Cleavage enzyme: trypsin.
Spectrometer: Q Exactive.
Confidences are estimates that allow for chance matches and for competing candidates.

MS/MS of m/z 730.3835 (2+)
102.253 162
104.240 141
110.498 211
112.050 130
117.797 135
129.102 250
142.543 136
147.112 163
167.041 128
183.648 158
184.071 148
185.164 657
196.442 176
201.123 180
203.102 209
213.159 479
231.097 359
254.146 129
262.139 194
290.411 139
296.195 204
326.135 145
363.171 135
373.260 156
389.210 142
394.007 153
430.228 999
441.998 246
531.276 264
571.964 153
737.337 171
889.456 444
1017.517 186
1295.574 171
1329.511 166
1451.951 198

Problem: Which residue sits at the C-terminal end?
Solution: K (lysine).

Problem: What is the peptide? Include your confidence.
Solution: VLTEQGSTITPADK (99%)

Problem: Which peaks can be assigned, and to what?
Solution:
430.228,y4
185.164,a2
213.159,b2
889.456,y9
231.097,int(TE)
531.276,y5
129.102,y1-H2O
203.102,int(TE-CO)
296.195,b3-H2O
262.139,y2
1017.517,y10
147.112,y1